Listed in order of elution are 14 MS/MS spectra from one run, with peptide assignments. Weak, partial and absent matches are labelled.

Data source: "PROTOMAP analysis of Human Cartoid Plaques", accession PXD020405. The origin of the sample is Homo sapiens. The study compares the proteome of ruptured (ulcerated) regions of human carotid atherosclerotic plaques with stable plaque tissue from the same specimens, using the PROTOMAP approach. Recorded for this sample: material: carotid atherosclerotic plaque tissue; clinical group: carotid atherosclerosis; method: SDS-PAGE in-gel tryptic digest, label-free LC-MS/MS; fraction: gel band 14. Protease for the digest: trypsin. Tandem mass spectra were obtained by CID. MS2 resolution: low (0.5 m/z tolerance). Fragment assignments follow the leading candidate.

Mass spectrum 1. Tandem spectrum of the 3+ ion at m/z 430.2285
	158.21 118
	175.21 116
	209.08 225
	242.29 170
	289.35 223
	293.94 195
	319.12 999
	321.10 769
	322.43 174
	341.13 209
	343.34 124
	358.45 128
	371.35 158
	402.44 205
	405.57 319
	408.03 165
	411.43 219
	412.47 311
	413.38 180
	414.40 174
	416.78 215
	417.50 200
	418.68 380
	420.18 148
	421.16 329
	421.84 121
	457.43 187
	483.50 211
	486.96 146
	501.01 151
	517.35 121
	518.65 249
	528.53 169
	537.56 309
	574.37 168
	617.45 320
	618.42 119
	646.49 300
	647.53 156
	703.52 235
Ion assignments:
y9^2+ 537.56
y6 703.52
y3 289.35
y7^2+ 416.78
y4 402.44
b5^2+ 293.94
b4 457.43
y5 574.37
b8^2+ 501.01
b6^2+ 358.45
Putative peptide: SKQLEED(cam)IAAK
Estimated probability: 35%
Other possibilities: SKQLE(cam)EDIAAK (confidence 30%); SKQLEE(cam)DIAAK (confidence 25%)
These differ only in where the modification sits.

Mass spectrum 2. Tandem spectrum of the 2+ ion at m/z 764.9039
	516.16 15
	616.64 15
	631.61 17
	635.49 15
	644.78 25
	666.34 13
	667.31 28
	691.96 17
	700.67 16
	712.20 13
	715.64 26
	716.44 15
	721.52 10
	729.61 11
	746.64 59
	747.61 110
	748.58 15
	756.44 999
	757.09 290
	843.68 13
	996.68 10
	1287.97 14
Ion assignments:
y6 715.64
y10^2+ 644.78
y6 M+1 716.44
Putative peptide: QLEEE(cam)QQALQKK
Estimated probability: 25%
Other possibilities: QLE(cam)EEQQALQKK (confidence 25%); QLEE(cam)EQQALQKK (confidence 25%)
These differ only in where the modification sits.

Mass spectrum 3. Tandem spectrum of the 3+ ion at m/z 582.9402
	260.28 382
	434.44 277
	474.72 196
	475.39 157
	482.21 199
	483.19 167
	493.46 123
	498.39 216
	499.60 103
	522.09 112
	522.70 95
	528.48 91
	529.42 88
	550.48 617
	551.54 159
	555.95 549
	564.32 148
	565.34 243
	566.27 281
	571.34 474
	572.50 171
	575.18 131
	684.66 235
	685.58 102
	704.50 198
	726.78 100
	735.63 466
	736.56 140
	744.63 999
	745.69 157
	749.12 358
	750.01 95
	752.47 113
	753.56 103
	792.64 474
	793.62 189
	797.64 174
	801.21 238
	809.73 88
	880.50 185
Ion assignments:
b11^2+ 744.63
y8^2+ 555.95
y12^2+ 792.64
b11-H2O^2+ 735.63
y2 260.28
y11^2+ 749.12
y6^2+ 434.44
b12^2+ 801.21
y10^2+ 684.66
y7^2+ 498.39
y5 704.50
b7 880.50
y4 575.18
b6 752.47
Putative peptide: YSEKEDKYEE(cam)EIK
Estimated probability: 35%
Other possibilities: YSEKEDKYEEE(cam)IK (confidence 35%)
These differ only in where the modification sits.

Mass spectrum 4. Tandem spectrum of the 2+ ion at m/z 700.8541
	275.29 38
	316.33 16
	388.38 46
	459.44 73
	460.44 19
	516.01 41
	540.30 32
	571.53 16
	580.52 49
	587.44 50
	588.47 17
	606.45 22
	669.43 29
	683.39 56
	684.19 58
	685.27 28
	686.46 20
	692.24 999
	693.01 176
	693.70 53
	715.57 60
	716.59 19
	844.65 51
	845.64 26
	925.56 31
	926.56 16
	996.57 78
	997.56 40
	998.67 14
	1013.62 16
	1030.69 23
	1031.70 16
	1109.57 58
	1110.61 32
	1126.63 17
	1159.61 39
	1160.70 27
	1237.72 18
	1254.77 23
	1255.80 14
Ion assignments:
p-H2O^2+ 692.24
b8-NH3 996.57
y4 459.44
y6 715.57
b9-NH3 1109.57
y7 844.65
y5 587.44
y9^2+ 580.52
y3 388.38
y8^2+ 516.01
b8-NH3 M+1 997.56
y9 1159.61
y2 275.29
b4-NH3 540.30
b9-NH3 M+1 1110.61
b7-NH3 925.56
b5-NH3 669.43
y9 M+1 1160.70
y7 M+1 845.64
y8 1030.69
b5 686.46
y6 M+1 716.59
y4 M+1 460.44
b10-NH3 1237.72
b9 1126.63
y5 M+1 588.47
b7-NH3 M+1 926.56
y8 M+1 1031.70
Putative peptide: QLEE(cam)EQQALQK
Estimated probability: 65%
Other possibilities: QLE(cam)EEQQALQK (confidence 10%)
These differ only in where the modification sits.

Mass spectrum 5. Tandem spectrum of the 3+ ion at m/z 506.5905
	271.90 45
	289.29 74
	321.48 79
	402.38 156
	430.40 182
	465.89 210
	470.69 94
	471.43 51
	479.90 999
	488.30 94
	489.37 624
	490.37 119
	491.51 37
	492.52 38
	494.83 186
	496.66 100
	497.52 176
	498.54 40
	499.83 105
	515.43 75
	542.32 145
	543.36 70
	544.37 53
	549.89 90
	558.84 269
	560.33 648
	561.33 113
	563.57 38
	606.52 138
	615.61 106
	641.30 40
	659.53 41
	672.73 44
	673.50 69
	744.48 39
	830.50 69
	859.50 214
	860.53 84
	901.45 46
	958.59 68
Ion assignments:
b9^2+ 479.90
y5 560.33
y4 489.37
b11^2+ 558.84
b8 859.50
b8^2+ 430.40
y3 402.38
y5-H2O 542.32
b12-H2O^2+ 606.52
y4 M+1 490.37
y5 M+1 561.33
b12^2+ 615.61
b11-H2O^2+ 549.89
b8 M+1 860.53
b10^2+ 515.43
y2 289.29
b6 673.50
b9 958.59
y6 659.53
b7 744.48
Putative peptide: KATD(cam)AEADVASLNR
Estimated probability: 35%
Other possibilities: (cam)-KATDAEADVASLNR (confidence 25%); KATDAE(cam)ADVASLNR (confidence 5%); K(cam)ATDAEADVASLNR (confidence 5%)
These differ only in where the modification sits.

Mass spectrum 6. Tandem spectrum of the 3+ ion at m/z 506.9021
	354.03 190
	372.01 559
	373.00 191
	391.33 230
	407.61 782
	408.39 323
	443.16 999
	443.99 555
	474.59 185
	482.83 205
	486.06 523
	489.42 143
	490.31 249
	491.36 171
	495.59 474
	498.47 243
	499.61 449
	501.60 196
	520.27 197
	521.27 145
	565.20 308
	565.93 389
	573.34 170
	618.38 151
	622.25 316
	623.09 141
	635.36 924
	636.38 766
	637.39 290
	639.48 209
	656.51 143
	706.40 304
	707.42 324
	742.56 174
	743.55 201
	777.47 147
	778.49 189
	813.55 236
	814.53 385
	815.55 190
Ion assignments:
b4 or b8^2+ 443.16
y5 635.36
b7^2+ 407.61
b6^2+ 372.01
b10^2+ 565.20
y6 706.40
b7 813.55
y3 391.33
y4 520.27
y8^2+ 474.59
b6 742.56
y5-NH3 618.38
y7 777.47
Putative peptide: LEEAEK(ac)AADESER
Estimated probability: 90%
Other possibilities: none

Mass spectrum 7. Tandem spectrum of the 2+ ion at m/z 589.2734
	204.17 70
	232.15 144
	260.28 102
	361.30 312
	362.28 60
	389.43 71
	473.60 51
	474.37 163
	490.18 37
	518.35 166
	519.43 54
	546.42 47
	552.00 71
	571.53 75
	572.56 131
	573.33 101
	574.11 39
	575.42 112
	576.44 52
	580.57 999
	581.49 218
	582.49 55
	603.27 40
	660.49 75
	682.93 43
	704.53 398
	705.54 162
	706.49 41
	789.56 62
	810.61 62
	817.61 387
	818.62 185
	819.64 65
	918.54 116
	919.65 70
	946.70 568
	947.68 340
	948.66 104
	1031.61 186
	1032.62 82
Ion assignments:
p-H2O^2+ 580.57
y7 946.70
y5 704.53
y6 817.61
y7 M+1 947.68
b3 361.30
b8 1031.61
y6 M+1 818.62
y4 518.35
b4 474.37
y5 M+1 705.54
b2 232.15
b7 918.54
y2 260.28
b8 M+1 1032.62
b5 660.49
y3 389.43
b7 M+1 919.65
a2 204.17
b6 789.56
b3 M+1 362.28
y4 M+1 519.43
Putative peptide: C(cam)AELE(cam)EELK
Estimated probability: 40%
Other possibilities: C(cam)AELEE(cam)ELK (confidence 30%)
These differ only in where the modification sits.

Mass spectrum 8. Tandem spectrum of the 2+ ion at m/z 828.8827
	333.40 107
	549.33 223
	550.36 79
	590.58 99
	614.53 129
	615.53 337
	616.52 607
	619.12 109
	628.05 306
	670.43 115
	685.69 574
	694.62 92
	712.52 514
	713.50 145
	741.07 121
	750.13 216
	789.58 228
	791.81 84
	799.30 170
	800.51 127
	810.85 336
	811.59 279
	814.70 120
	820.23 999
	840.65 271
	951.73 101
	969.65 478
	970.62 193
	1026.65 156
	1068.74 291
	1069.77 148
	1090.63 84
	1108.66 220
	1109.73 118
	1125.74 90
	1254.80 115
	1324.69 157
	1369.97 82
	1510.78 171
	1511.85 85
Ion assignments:
p-H2O^2+ 820.23
y11^2+ 685.69
y6 712.52
y8 969.65
y10^2+ 628.05
y9 1068.74
y7 840.65
y5 549.33
b9 1108.66
y12^2+ 750.13
y8 M+1 970.62
b13 1510.78
b11 1324.69
y9 M+1 1069.77
y6 M+1 713.50
y12-H2O^2+ 741.07
b9 M+1 1109.73
b6-H2O 670.43
y10 1254.80
y10-H2O^2+ 619.12
y3 333.40
b13 M+1 1511.85
b9-H2O 1090.63
y11 1369.97
y5 M+1 550.36
Putative peptide: GTEDE(cam)VEKYSESVK
Estimated probability: 65%
Other possibilities: none

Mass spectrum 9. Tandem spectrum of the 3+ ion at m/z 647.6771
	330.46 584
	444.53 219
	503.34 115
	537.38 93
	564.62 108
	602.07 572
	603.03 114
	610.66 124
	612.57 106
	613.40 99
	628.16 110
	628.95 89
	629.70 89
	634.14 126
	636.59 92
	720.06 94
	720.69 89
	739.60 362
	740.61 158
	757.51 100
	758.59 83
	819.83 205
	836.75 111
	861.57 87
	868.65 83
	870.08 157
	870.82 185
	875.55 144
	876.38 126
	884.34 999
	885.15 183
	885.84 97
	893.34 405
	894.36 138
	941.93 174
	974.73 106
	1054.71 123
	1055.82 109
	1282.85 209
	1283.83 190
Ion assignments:
b14^2+ 884.34
y5^2+ 330.46
y9^2+ 602.07
y14^2+ 893.34
b6 739.60
y7^2+ 444.53
b10 1282.85
b13^2+ 819.83
b10 M+1 1283.83
b6 M+1 740.61
b5 610.66
b8 1054.71
y4 503.34
y13^2+ 836.75
y6-NH3 757.51
b11^2+ 720.06
y8^2+ 537.38
b7 868.65
Putative peptide: RIQLVEEE(cam)LDRAQER
Estimated probability: 70%
Other possibilities: none

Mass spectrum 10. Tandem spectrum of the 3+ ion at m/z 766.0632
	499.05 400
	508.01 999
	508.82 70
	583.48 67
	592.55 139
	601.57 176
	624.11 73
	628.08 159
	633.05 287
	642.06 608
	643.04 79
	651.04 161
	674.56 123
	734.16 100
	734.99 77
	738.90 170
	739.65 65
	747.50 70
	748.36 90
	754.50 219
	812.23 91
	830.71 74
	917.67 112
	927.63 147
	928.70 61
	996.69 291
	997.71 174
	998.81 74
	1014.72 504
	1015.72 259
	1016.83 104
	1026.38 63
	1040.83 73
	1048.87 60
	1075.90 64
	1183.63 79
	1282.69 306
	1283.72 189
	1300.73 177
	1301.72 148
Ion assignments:
y10^2+ 508.01
b13^2+ 642.06
y10 1014.72
b13 1282.69
y10-H2O 996.69
b13-H2O^2+ or y19^3+ 633.05
y10 M+1 1015.72
b13 M+1 1283.72
y10-H2O M+1 997.71
b12^2+ 592.55
y6 674.56
y9 917.67
b15^2+ 734.16
b17^2+ 812.23
b12 1183.63
y8 830.71
b12-H2O^2+ 583.48
b22^2+ 1075.90
b21^2+ 1026.38
y21^2+ 1048.87
Putative peptide: VTTVASHT(-h2o)SDSDVPSGVTEVVVK
Estimated probability: 10%
Other possibilities: VTTVASHTSD(-h2o)SDVPSGVTEVVVK (confidence 5%); VTTVASHTSDSD(-h2o)VPSGVTEVVVK (confidence 5%); VTT(-h2o)VASHTSDSDVPSGVTEVVVK (confidence 5%)
These differ only in where the modification sits.

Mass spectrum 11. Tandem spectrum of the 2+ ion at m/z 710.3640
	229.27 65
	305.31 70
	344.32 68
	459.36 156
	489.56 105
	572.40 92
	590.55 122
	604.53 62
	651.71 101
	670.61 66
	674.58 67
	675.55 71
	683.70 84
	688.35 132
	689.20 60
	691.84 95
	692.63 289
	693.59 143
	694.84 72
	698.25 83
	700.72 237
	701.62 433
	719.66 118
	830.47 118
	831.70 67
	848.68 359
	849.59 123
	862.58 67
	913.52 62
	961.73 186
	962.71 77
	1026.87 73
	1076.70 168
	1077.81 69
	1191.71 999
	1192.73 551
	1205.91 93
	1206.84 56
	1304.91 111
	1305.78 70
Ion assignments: none
Putative peptide: unassigned

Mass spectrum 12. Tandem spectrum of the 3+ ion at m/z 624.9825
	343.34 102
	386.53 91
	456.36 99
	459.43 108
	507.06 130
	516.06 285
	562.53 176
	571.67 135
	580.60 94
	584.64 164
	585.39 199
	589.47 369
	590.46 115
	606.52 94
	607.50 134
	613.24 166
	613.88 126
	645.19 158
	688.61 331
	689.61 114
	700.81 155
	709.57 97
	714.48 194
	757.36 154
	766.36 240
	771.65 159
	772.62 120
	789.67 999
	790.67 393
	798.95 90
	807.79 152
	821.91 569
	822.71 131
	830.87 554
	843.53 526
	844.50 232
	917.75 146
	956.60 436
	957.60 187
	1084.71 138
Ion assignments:
y7 789.67
y14^2+ 821.91
b7 843.53
b8 956.60
y7 M+1 790.67
y5 589.47
y6 688.61
y9^2+ 516.06
y13^2+ 766.36
b7 M+1 844.50
b5 585.39
b6 714.48
b8 M+1 957.60
b10-H2O^2+ 584.64
y7-H2O 771.65
y11^2+ 645.19
b14^2+ 807.79
y8 917.75
b9 1084.71
y9-H2O^2+ 507.06
y5 M+1 590.46
y6 M+1 689.61
y8^2+ 459.43
b3 343.34
b4 456.36
y12^2+ 709.57
y10^2+ 580.60
Putative peptide: C(cam)AE(-h2o)LEEELKTVTNNLK
Estimated probability: 65%
Other possibilities: C(cam)AELE(-h2o)EELKTVTNNLK (confidence 15%)
These differ only in where the modification sits.

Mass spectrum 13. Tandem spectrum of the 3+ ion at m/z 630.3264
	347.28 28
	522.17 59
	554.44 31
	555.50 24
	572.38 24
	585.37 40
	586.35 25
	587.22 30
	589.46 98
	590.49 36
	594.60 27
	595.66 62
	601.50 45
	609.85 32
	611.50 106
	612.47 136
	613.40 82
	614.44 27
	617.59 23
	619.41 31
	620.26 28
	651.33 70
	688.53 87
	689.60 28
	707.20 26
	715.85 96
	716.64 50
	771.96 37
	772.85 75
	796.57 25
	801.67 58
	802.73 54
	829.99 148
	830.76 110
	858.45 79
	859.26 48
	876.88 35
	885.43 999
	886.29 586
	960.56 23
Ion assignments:
y5 589.46
y12^2+ 715.85
y6 688.53
y9^2+ 522.17
y7 801.67
b10^2+ 601.50
y5 M+1 590.49
b3 347.28
y6 M+1 689.60
b8 960.56
Putative peptide: C(pam)GDLEEELKIVTNNLK
Estimated probability: 85%
Other possibilities: none

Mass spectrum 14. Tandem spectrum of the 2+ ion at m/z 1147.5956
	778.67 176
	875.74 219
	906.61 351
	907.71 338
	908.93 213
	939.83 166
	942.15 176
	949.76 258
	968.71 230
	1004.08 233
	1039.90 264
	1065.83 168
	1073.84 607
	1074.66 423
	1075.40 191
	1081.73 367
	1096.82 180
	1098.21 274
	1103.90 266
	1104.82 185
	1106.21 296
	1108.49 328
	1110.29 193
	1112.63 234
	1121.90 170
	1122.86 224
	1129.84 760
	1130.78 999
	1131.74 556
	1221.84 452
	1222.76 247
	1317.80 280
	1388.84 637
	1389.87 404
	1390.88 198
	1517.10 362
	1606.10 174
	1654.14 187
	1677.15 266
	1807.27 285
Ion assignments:
y14 1388.84
y11 1073.84
b10 1221.84
y11 M+1 1074.66
y14 M+1 1389.87
y15 1517.10
b7 906.61
y13 1317.80
y20^2+ 1098.21
b15 1677.15
a8 949.76
b10 M+1 1222.76
y10-H2O 968.71
y16 1654.14
b6 778.67
b14 1606.10
y18-H2O^2+ 939.83
Putative peptide: VLE(cam)ELHKAEDSLLAAEEAAAK
Estimated probability: 15%
Other possibilities: VLEE(cam)LHKAEDSLLAAEEAAAK (confidence 15%); VLEELH(cam)KAEDSLLAAEEAAAK (confidence 5%)
These differ only in where the modification sits.